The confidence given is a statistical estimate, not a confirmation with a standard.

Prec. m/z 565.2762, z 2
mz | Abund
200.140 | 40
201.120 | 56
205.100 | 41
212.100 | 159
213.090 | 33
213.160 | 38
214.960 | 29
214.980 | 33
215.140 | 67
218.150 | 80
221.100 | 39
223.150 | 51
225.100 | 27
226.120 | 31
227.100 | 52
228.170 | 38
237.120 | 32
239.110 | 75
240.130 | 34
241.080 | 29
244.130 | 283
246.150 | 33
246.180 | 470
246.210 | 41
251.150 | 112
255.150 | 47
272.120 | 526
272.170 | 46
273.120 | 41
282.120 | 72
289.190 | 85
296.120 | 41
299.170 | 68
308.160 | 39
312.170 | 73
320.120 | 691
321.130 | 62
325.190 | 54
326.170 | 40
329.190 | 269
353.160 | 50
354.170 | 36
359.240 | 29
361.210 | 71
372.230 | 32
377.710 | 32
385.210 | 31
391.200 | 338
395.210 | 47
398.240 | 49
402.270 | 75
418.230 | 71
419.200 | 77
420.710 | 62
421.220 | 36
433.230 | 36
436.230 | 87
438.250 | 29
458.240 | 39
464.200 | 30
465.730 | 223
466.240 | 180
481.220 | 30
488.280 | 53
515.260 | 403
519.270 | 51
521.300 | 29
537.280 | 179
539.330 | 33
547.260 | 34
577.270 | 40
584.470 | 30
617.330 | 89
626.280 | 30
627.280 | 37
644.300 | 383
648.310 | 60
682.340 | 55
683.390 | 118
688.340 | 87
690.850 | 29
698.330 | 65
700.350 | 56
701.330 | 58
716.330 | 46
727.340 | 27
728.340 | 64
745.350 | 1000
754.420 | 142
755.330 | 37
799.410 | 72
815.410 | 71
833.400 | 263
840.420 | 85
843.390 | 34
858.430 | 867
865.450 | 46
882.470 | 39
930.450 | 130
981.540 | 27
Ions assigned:
ion	m/z
y7	745.350
y8	858.430
b3	272.120
y5	515.260
y6	644.300
a3	244.130
y3	329.190
y8-H2O	840.420
y3-NH3	312.170
y8-H2O++	420.710
y2-NH3	255.150
y2	272.170
y4	458.240
y6-NH3	627.280
b4	385.210
y6-H2O	626.280
y7-H2O	727.340
First choice: DGVLTEGEGPR
Probability: 0.99
Other contenders: none in contention
Modifications: none
Molecular formula: C46H76N14O19
Calculated monoisotopic mass: 1128.5411 Da
Mass error: -2.9 ppm
Explained intensity: 40%
From protein: ERO1-like protein alpha (Ero1a, Q8R4A1)
Location: 285-295
Species: Rattus norvegicus
Specificity: one end was not made by the enzyme

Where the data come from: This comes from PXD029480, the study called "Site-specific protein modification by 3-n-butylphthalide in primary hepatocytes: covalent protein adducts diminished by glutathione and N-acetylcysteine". In terms of species, the sample is from Rattus norvegicus. For digestion, trypsin was used. Spectrometer: Q Exactive HF-X.